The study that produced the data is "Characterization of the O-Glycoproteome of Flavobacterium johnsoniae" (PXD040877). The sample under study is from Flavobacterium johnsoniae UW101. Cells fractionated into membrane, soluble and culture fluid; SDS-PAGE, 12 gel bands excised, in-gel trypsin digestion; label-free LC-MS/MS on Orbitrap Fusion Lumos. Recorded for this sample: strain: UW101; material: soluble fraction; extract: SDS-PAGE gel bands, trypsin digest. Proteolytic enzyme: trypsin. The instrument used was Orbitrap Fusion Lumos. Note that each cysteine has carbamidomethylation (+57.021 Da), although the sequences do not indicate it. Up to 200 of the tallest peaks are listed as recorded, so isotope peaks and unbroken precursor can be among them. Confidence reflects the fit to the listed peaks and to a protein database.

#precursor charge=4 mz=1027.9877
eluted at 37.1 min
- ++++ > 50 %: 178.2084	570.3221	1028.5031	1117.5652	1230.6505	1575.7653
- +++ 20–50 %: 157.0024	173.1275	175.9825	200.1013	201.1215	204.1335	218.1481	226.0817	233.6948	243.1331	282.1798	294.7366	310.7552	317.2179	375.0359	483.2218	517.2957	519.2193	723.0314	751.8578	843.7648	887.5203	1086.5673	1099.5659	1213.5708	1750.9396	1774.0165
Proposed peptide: DM[Oxidation]KQEALAQAM[Oxidation]GTNQQTVSILENSEEIDDEKLAEVAK
Confidence in the match: 60%
Could also be: other (40%)
Measured neutral mass: 4107.922 Da
Annotated peaks:
y2 +AK	218.1481
y3 +V	317.2179
y5 +AE	517.2957
y8 +EKL	887.5203
y10 +DD	1117.5652
y11 +I	1230.6505
y14 +SEE	1575.7653
b4	519.2193
y2-NH3	201.1215
y10-H2O	1099.5659